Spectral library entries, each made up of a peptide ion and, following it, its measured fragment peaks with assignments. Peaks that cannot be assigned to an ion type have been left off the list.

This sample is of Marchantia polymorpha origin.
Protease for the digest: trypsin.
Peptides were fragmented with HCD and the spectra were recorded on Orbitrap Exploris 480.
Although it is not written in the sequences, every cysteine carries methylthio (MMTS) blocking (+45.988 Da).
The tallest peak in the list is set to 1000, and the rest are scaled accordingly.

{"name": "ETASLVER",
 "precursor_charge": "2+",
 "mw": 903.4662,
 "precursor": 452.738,
 "mz": [131.081, 141.066, 145.097, 158.092, 159.076, 173.092, 173.128, 175.119, 183.112, 185.164, 201.123, 203.102, 213.087, 213.159, 229.118, 231.097, 254.149, 258.660, 272.160, 284.123, 286.150, 287.134, 304.161, 371.155, 386.202, 403.229, 499.287, 516.313, 585.334, 586.324, 603.344, 656.372, 674.382, 758.404, 775.429],
 "I": [144, 77, 87, 38, 76, 53, 157, 424, 32, 35, 112, 203, 292, 20, 48, 83, 72, 38, 33, 87, 28, 113, 351, 149, 76, 908, 24, 596, 59, 21, 1000, 71, 903, 21, 128],
 "assignment": ["internal AS-CO", "internal AS-H2O", "internal TA-CO", "y1-NH3", "internal AS", "internal TA", "internal SL-CO", "y1", "internal SL-H2O", "internal LV-CO", "internal SL", "a2", "b2-H2O", "internal LV", "internal VE", "b2", "internal ASL-H2O", "y4++", "internal ASL", "b3-H2O", "y2-H2O", "y2-NH3", "y2", "b4-H2O", "y3-NH3", "y3", "y4-NH3", "y4", "y5-H2O", "y5-NH3", "y5", "y6-H2O", "y6", "y7-NH3", "y7"]}
Confidence: 99%

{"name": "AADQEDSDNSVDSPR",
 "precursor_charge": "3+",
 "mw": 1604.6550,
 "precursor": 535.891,
 "mz": [143.081, 175.071, 175.119, 185.055, 187.071, 202.082, 203.065, 230.078, 240.097, 244.092, 255.144, 258.108, 272.171, 359.203, 369.139, 373.136, 386.165, 447.133, 456.219, 457.203, 474.230, 573.298, 630.240, 642.322, 660.328, 717.268, 774.374, 832.286, 872.373, 959.408, 1015.354, 1073.438],
 "I": [201, 38, 112, 34, 29, 35, 31, 28, 29, 191, 154, 118, 133, 619, 41, 32, 49, 31, 77, 39, 1000, 342, 52, 46, 181, 38, 81, 50, 39, 40, 41, 30],
 "assignment": ["b2", "internal DS-CO", "y1", "internal DS-H2O", "internal AD", "internal NS", "internal DS", "internal DN", "b3-H2O", "internal DQ", "y2-NH3", "b3", "y2", "y3", "b4-NH3", "internal DQE", "b4", "internal EDSD", "y4-H2O", "y4-NH3", "y4", "y5", "b6", "y6-H2O", "y6", "b7", "y7", "b8", "y8-NH3", "y9-NH3", "b10-H2O", "y10-H2O"]}
Confidence: 99%

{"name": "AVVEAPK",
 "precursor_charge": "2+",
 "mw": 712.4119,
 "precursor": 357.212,
 "mz": [129.102, 130.086, 141.102, 143.117, 147.112, 169.097, 171.112, 171.149, 199.144, 201.123, 226.154, 229.118, 244.165, 272.160, 297.192, 300.155, 315.202, 426.233, 444.244, 543.312, 642.381],
 "I": [93, 33, 24, 1000, 120, 27, 247, 54, 21, 43, 119, 104, 768, 23, 18, 36, 290, 68, 176, 483, 50],
 "assignment": ["y1-H2O", "y1-NH3", "internal AP-CO", "a2", "y1", "internal AP", "b2", "internal VV-CO", "internal VV", "internal VE-CO", "y2-H2O", "internal VE", "y2", "y5++", "y3-H2O", "internal VEA", "y3", "y4-H2O", "y4", "y5", "y6"]}
Confidence: 99%